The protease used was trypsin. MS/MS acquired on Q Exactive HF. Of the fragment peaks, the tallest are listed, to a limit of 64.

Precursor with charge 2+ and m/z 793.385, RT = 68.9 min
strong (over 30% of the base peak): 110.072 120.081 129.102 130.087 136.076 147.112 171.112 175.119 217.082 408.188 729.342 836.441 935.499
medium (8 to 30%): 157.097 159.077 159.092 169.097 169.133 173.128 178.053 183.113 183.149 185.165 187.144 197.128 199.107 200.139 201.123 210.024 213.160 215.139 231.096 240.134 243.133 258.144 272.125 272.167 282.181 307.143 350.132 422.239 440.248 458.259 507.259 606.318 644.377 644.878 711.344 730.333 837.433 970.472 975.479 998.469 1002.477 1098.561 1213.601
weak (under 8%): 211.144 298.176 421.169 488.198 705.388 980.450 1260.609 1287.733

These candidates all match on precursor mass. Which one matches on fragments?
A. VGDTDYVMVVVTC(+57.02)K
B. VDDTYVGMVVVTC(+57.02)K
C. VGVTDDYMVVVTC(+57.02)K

Which one? A, VGDTDYVMVVVTC(+57.02)K. The number of matched b and y ions is 14 for A, 8 for B and 9 for C.

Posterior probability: 99%
Matched peaks:
y1+ 147.112
y2+ 307.143
y3+ 408.188
y4+ 507.259
y5+ 606.318
y6+ 705.388
y7+ 836.441
y8+ 935.499
y9+ 1098.561
y10+ 1213.601
b2+ 157.097
b3+ 272.125
b5+ 488.198
b9+ 980.450
y1-NH3+ 130.087
a2+ 129.102
imm. Y 136.076